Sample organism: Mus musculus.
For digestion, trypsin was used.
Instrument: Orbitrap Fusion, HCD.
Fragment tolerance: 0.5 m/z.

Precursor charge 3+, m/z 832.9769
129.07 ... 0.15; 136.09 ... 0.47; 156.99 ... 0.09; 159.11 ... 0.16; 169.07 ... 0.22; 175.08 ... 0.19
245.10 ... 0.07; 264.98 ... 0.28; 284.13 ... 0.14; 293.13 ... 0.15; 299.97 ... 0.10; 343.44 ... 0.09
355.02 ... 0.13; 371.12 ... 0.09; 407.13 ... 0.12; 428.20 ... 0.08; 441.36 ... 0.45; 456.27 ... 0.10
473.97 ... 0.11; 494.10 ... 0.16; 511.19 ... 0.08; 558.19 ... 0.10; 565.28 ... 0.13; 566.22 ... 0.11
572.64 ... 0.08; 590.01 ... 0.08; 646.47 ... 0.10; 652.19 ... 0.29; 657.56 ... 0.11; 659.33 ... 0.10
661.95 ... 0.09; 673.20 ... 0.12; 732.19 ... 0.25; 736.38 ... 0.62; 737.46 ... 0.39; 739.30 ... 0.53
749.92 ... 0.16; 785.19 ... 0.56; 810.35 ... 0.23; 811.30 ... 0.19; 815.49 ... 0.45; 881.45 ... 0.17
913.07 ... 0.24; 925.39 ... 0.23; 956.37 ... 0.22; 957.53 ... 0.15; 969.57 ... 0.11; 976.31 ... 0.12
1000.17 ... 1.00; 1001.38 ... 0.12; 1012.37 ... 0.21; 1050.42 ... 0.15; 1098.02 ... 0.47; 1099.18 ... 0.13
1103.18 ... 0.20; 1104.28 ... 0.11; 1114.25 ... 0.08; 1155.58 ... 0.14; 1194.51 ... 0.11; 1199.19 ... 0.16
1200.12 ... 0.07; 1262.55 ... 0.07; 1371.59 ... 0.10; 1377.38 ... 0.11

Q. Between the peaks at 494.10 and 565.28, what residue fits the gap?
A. The gap comes to 71.18. The residue that fits is alanine (A), residue mass 71.04.

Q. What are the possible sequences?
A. YESYGMHSDDDANSDASSACSER
Posterior probability: 98%

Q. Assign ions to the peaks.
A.
y1	175.08
y4	494.10
y5	565.28
y6	652.19
y7	739.30
y8	810.35
y9	925.39
y10	1012.37
y16²⁺	815.49
y21²⁺	1103.18
b2	293.13
b12	1371.59
y1-H2O	156.99
y20-H2O²⁺	1050.42
imm. Y	136.09

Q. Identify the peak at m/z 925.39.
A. The m/z 925.39 peak is y9, meaning the last 9 residues (DASSACSER), charge 1+.

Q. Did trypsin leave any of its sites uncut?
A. None.

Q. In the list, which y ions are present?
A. y1, y4, y5, y6, y7, y8, y9, y10, y16 and y21.

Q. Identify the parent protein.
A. CLIP-associating protein 2 (Clasp2, Q8BRT1), residues 607 to 629.